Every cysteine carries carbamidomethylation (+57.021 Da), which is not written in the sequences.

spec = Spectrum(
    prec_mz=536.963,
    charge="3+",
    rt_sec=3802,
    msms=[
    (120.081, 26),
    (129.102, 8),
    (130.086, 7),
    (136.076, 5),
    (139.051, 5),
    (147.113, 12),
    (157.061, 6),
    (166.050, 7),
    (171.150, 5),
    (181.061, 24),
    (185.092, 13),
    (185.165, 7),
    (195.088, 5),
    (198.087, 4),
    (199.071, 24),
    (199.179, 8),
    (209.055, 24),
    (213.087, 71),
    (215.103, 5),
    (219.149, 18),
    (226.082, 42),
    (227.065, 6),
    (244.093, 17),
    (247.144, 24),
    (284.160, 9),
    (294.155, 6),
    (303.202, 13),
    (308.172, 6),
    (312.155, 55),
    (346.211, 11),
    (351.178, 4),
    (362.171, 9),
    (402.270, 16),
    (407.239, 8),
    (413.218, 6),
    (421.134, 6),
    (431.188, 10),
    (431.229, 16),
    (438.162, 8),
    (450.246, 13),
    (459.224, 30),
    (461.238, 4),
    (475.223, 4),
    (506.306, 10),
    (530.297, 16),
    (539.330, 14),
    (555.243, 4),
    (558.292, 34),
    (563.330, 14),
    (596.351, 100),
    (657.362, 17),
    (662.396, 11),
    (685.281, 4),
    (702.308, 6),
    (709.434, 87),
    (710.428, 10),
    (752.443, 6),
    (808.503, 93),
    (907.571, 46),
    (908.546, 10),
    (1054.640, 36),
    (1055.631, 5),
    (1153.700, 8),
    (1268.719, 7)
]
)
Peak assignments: 147.11 is y1 | 303.20 is y3 | 402.27 is y4 | 539.33 is y5 | 596.35 is y6 | 709.43 is y7 | 808.50 is y8 | 907.57 is y9 | 1054.64 is y10 | 1153.70 is y11 | 244.09 is b2 | 555.24 is b5 | 702.31 is b6 | 129.10 is y1-H2O | 130.09 is y1-NH3 | 226.08 is b2-H2O | 227.07 is b2-NH3 | 438.16 is b4-H2O | 685.28 is b6-NH3 | 185.09 is int PD-CO | 195.09 is int GH | 213.09 is int PD | 215.10 is int DV | 219.15 is int VF-CO | 247.14 is int VF | 294.16 is int GHV | 308.17 is int IGH | 312.16 is int PDV | 346.21 is int VFV | 351.18 is int GHVG | 362.17 is int DVF | 407.24 is int VIGH | 459.22 is int PDVF | 461.24 is int DVFV | 558.29 is int PDVFV | 657.36 is int PDVFVV | 120.08 is imm F
Proposed sequence: ENPDVFVVIGHVGVK
Reliability: 0.99
Other candidates: none
Calculated monoisotopic mass: 1607.8671 Da
Order not shown by the fragments: E1-N2, P3-D4, G13-V14

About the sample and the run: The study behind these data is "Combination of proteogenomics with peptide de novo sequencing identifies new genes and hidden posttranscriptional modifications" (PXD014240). Biological source: Sordaria macrospora. The proteins were cleaved with trypsin.